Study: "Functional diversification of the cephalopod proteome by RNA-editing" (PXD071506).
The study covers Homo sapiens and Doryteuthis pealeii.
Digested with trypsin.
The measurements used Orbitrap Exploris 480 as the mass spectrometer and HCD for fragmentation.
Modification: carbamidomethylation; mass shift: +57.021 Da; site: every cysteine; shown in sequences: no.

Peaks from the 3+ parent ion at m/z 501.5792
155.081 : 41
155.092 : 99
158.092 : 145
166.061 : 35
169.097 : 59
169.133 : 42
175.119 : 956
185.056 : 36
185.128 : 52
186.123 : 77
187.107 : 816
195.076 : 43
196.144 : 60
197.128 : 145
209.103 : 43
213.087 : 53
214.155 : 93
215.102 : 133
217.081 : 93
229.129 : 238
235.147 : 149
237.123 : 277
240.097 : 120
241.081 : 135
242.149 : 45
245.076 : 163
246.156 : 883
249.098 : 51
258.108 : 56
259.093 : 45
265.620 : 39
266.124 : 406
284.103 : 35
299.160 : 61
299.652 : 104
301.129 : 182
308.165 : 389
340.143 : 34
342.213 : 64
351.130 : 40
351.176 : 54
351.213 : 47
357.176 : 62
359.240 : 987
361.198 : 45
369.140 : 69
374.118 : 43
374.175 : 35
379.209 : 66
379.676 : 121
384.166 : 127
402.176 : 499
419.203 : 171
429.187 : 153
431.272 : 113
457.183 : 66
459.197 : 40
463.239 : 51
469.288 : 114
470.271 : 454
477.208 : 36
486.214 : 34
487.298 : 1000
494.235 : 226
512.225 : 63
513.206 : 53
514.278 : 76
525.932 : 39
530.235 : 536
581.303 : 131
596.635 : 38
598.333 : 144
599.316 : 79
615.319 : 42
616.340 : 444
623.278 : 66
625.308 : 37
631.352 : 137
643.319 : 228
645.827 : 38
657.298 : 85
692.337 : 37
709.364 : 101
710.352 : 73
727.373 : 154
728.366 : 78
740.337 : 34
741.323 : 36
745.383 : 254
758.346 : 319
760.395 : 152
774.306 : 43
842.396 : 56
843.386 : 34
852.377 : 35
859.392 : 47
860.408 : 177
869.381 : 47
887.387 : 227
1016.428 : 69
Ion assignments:
m/z 175.12: y1 +R
m/z 246.16: y2 +A
m/z 359.24: y3 +I
m/z 487.30: y4 +Q
m/z 616.34: y5 +E
m/z 745.38: y6 +Q[Deamidated]
m/z 860.41: y7 +D
m/z 402.18: b3 +TYH
m/z 530.24: b4 +Q
m/z 265.62: b4(2+)
m/z 643.32: b5 +I
m/z 758.35: b6 +D
m/z 379.68: b6(2+)
m/z 887.39: b7 +Q[Deamidated]
m/z 1016.43: b8 +E
m/z 158.09: y1-17
m/z 229.13: y2-17
m/z 342.21: y3-17
m/z 469.29: y4-18
m/z 470.27: y4-17
m/z 598.33: y5-18
m/z 599.32: y5-17
m/z 727.37: y6-18
m/z 842.40: y7-18
m/z 843.39: y7-17
m/z 692.34: y11-18(2+)
m/z 384.17: b3-18
m/z 512.23: b4-18
m/z 513.21: b4-17
m/z 625.31: b5-18
m/z 740.34: b6-18
m/z 741.32: b6-17
m/z 869.38: b7-18
m/z 237.12: a2
m/z 615.32: a5
m/z 859.39: a7
m/z 185.13: int IA
m/z 214.16: int QI-28
m/z 217.08: int DQ[Deamidated]-28
m/z 240.10: int EQ-18
m/z 241.08: int Q[Deamidated]E-18
m/z 242.15: int QI
m/z 245.08: int DQ[Deamidated]
m/z 258.11: int EQ
m/z 259.09: int Q[Deamidated]E
m/z 266.12: int HQ
m/z 301.13: int YH
m/z 357.18: int QID
m/z 374.12: int DQ[Deamidated]E
m/z 379.21: int HQI
m/z 429.19: int YHQ
m/z 494.24: int HQID
Candidates:
1. TYHQIDQ[Deamidated]EQIAR	0.99
Modified residues: deamidation on Q7
Calculated mass: 1501.7161 Da
Intensity explained: 71%
Cleavages seen: 9 of 11
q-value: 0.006
Residues whose order the peaks leave open: T1-H3